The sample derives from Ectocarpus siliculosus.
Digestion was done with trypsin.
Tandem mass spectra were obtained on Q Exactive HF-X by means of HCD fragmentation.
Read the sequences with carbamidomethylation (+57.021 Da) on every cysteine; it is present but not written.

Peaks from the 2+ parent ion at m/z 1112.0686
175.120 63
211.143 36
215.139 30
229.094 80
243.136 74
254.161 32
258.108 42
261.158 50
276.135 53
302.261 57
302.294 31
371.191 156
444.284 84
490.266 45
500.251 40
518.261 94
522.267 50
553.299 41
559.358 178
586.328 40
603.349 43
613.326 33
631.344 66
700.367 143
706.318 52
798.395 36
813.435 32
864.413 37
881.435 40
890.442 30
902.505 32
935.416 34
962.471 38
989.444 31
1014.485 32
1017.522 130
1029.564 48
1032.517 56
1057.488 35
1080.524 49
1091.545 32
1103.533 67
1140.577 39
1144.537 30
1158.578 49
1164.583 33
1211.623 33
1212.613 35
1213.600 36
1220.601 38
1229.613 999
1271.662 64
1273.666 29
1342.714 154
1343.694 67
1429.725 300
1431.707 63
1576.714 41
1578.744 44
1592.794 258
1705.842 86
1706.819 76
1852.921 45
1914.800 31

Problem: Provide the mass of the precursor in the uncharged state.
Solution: It comes to 2222.123 Da, via (m/z − 1.00728) × 2.

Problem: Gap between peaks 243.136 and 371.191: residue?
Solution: The gap amounts to 128.055; the matching residue is glutamine (Q) at residue mass 128.059.

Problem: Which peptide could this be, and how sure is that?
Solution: LEQFLYSLPDTNQDGLITR, probability 99%

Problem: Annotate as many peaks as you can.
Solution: 175.120 y1+, 211.143 int. LP, 215.139 a2+, 243.136 b2+, 258.108 int. EQ, 261.158 int. FL, 276.135 int. QF, 371.191 b3+, 490.266 a4+, 500.251 b4-H2O+, 518.261 b4+, 559.358 y5+, 603.349 a5+, 613.326 b5-H2O+, 631.344 b5+, 864.413 b7-NH3+, 881.435 b7+, 1017.522 y9+, 1103.533 parent-NH3++, 1211.623 y11-H2O+, 1229.613 y11+, 1342.714 y12+, 1429.725 y13+, 1592.794 y14+, 1705.842 y15+, 1852.921 y16+

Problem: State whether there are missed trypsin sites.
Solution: Missed cleavages: none.

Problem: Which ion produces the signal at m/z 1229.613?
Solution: What appears at m/z 1229.613 is y11+, namely the last 11 residues (PDTNQDGLITR), charge 1+.

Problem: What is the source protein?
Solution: EF-hand domain-containing protein (Esi_0060_0090, D8LQT7), residues 160 to 178.

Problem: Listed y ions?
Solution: y1, y5, y9, y11, y12, y13, y14, y15 and y16.